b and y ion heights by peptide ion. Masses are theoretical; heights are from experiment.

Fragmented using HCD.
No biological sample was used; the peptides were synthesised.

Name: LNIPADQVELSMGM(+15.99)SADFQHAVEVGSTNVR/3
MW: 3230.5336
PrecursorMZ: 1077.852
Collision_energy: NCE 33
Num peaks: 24
175.119 21 y1
228.134 100 b2
274.187 5 y2
341.218 6 b3
489.278 5 y4
576.310 4 y5
633.331 29 y6
732.400 22 y7
858.919 5 y16++
861.442 29 y8
960.511 27 y9
960.947 9 y18++
1031.548 35 y10
1069.983 16 y20++
1126.525 7 y21++
1168.607 26 y11
1191.047 12 y22++
1240.581 4 y23++
1296.666 10 y12
1304.610 4 y24++
1443.734 11 y13
1446.169 8 y27++
1558.761 6 y14
1716.830 7 y16

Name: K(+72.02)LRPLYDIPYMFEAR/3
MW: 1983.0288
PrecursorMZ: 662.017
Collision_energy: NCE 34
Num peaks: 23
175.119 6 y1
246.156 10 y2
284.184 1 b4++
314.207 1 b2
340.726 1 b5++
375.199 2 y3
422.258 1 b6++
457.215 12 y7++
470.309 7 b3
479.771 11 b7++
513.758 1 y8++
522.267 11 y4
536.313 1 b8++
567.361 1 b4
653.308 26 y5
680.445 8 b5
816.371 26 y6
843.509 3 b6
913.424 58 y7
958.536 100 b7
1026.508 1 y8
1071.620 17 b8
1141.535 1 y9

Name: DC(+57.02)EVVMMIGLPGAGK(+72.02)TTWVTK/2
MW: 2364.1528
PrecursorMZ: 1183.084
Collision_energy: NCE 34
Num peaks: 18
147.113 3 y1
248.160 11 y2
347.229 6 y3
533.308 10 y4
609.330 2 y11++
634.356 12 y5
735.404 13 y6
935.520 5 y7
992.541 12 y8
1035.431 2 b9
1063.578 4 y9
1120.600 7 y10
1217.652 100 y11
1330.737 6 y12
1387.758 29 y13
1500.842 9 y14
1631.883 5 y15
1762.923 2 y16

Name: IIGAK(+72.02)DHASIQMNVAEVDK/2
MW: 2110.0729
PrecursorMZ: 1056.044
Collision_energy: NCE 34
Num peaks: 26
147.113 56 y1
227.175 25 b2
262.140 100 y2
284.197 24 b3
361.208 50 y3
490.251 70 y4
561.288 81 y5
603.828 19 b11++
660.356 29 y6
721.359 19 y13++
726.369 34 b13++
774.399 19 y7
807.436 42 b7
878.473 42 b8
942.960 78 y17++
965.505 41 b9
1033.498 39 y9
1078.589 39 b10
1206.648 60 b11
1233.614 49 y11
1304.651 47 y12
1337.688 26 b12
1441.710 27 y13
1451.731 39 b13
1550.800 31 b14
1556.737 19 y14

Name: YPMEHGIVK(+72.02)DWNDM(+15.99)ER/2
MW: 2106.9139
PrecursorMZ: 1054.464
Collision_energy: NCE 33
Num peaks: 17
175.119 100 y1
261.123 64 b2
392.164 25 b3
521.206 41 b4
658.265 50 b5
680.267 29 y5
715.287 63 b6
794.365 35 y12++
828.371 51 b7
866.346 61 y6
927.439 49 b8
972.933 41 y15++
981.373 25 y7
1181.489 49 y8
1242.582 35 b10
1393.642 32 y10
1450.663 54 y11

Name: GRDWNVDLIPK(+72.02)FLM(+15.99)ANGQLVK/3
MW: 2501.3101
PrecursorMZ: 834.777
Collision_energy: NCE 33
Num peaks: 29
147.113 12 y1
214.130 2 b2
244.166 1 y4++
246.181 7 y2
329.157 1 b3
359.265 5 y3
364.677 2 b6++
422.191 4 b7++
478.733 4 b8++
487.324 2 y4
515.236 2 b4
544.345 7 y5
629.279 8 b5
658.388 8 y6
668.868 2 y11++
717.395 27 y12++
728.347 5 b6
729.425 18 y7
843.374 100 b7
876.461 13 y8
937.526 1 y16++
956.458 87 b8
989.545 12 y9
1069.542 65 b9
1136.613 18 y10
1336.729 2 y11
1366.711 5 b11
1433.782 29 y12
1513.780 2 b12

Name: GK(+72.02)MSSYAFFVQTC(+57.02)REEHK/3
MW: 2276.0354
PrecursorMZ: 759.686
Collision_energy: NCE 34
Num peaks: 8
147.113 15 y1
258.145 100 b2
284.172 16 y2
389.185 11 b3
413.214 4 y3
476.217 4 b4
698.358 4 y5
959.436 10 y7

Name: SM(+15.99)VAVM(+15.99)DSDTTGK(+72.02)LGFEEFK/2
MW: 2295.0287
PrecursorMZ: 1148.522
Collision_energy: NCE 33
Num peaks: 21
147.113 20 y1
235.075 100 b2
294.181 27 y2
334.143 91 b3
405.180 64 b4
423.224 7 y3
504.249 15 b5
552.266 17 y4
651.284 5 b6
699.335 18 y5
756.356 71 y6
869.440 48 y7
1069.556 10 y8
1126.578 30 y9
1227.626 19 y10
1328.673 21 y11
1443.700 13 y12
1530.732 14 y13
1645.759 17 y14
1792.795 12 y15
1962.900 4 y17

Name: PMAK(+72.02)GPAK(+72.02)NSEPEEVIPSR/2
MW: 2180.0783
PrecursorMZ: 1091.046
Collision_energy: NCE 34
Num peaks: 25
175.119 26 y1
229.101 31 b2
262.151 7 y2
300.138 36 b3
359.204 100 y3
472.288 27 y4
500.254 27 b4
557.275 9 b5
571.356 15 y5
654.328 4 b6
700.399 13 y6
725.365 9 b7
925.481 8 b8
926.494 84 y8
1039.524 6 b9
1055.537 13 y9
1142.569 36 y10
1255.599 5 b11
1256.612 64 y11
1456.728 28 y12
1527.765 9 y13
1624.818 49 y14
1681.839 76 y15
1881.955 8 y16
1952.992 9 y17

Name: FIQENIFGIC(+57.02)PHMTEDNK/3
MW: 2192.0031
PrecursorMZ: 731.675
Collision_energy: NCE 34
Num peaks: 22
147.113 26 y1
261.156 82 y2
261.160 82 b2
376.183 12 y3
389.218 23 b3
437.690 20 y7++
486.216 10 y8++
505.225 9 y4
518.261 7 b4
566.232 22 y9++
606.273 30 y5
632.304 9 b5
651.284 33 y11++
724.818 40 y12++
737.313 24 y6
745.388 8 b6
874.372 32 y7
971.425 100 y8
1131.456 50 y9
1244.540 7 y10
1301.561 73 y11
1448.630 44 y12

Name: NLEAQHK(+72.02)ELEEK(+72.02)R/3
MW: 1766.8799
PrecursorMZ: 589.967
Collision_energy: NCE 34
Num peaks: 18
175.119 49 y1
228.134 48 b2
357.177 15 b3
375.235 56 y2
504.278 52 y3
606.815 95 y8++
633.320 66 y4
670.844 4 y9++
706.362 60 y10++
746.404 69 y5
770.884 100 y11++
797.391 4 b12++
827.426 20 y12++
875.447 95 y6
1022.490 4 b8
1075.563 98 y7
1212.622 49 y8
1340.680 4 y9

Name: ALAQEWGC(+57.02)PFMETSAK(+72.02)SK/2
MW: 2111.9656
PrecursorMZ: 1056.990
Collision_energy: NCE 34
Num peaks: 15
147.113 38 y1
185.128 68 b2
234.145 41 y2
256.166 49 b3
384.224 33 b4
434.261 38 y3
505.298 28 y4
513.267 34 b5
592.330 41 y5
693.378 61 y6
699.346 17 b6
822.420 30 y7
953.461 37 y8
1197.582 100 y10
1414.634 18 y12

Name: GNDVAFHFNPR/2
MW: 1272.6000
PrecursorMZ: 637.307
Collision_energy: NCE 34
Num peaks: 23
172.072 22 b2
175.119 17 y1
272.172 22 y2
287.099 74 b3
335.675 23 y5++
386.167 8 b4
386.215 16 y3
409.209 12 y6++
444.727 11 y7++
457.204 5 b5
494.262 9 y8++
533.283 48 y4
550.251 1 b10++
551.775 4 y9++
604.273 1 b6
608.797 1 y10++
670.342 65 y5
741.331 5 b7
817.410 68 y6
888.448 100 y7
987.516 15 y8
1002.443 3 b9
1102.543 12 y9